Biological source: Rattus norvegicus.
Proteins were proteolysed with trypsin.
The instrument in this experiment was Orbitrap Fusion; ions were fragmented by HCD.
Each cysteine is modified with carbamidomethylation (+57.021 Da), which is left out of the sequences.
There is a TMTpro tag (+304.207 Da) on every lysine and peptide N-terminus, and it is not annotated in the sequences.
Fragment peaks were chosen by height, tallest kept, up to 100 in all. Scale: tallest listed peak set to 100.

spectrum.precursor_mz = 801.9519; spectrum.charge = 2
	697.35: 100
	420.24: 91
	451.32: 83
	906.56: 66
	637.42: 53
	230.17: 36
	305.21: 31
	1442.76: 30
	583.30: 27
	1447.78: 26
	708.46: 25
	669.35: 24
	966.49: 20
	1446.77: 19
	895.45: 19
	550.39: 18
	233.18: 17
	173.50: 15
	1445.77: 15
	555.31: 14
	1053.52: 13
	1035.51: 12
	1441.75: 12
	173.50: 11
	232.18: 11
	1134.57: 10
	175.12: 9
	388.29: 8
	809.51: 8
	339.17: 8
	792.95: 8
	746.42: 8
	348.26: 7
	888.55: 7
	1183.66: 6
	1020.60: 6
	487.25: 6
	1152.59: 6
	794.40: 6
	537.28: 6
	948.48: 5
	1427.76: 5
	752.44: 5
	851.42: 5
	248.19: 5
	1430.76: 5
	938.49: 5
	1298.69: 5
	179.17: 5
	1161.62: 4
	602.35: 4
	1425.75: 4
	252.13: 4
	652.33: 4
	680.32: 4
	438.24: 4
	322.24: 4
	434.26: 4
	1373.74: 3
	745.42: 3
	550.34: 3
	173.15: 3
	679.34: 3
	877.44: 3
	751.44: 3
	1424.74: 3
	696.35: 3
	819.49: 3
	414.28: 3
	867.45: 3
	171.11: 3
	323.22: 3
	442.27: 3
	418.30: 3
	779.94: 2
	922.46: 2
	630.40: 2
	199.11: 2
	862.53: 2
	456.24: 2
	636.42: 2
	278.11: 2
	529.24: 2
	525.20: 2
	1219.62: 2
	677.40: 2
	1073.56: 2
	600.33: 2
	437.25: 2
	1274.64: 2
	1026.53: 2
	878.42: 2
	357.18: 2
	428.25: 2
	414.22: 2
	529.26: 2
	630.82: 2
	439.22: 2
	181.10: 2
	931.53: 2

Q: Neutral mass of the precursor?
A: The m/z less the proton mass (1.00728), all multiplied by 2, is 1601.889 Da.

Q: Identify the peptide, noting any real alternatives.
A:
1. DYNPTASVK [0.99]

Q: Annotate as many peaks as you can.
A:
171.11	int PT-CO
181.10	int PT-H2O
199.11	int PT
278.11	int YN
305.21	intact tag
357.18	int PTAS
420.24	b1
451.32	y1
456.24	int PTASV
550.39	y2
555.31	a2
583.30	b2
637.42	y3
669.35	a3
679.34	b3-H2O
680.32	b3-NH3
697.35	b3
708.46	y4
792.95	p-H2O²⁺
794.40	b4
809.51	y5
867.45	a5
877.44	b5-H2O
878.42	b5-NH3
888.55	y6-H2O
895.45	b5
906.56	y6
938.49	a6
948.48	b6-H2O
966.49	b6
1020.60	y7
1035.51	b7-H2O
1053.52	b7
1134.57	b8-H2O
1152.59	b8
1183.66	y8

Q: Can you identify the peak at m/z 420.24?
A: Peak at m/z 420.24, assigned b1: the first residue (D), charge 1+.

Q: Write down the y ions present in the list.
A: y1, y2, y3, y4, y5, y6, y7 and y8.

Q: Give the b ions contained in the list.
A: b1, b2, b3, b4, b5, b6, b7 and b8.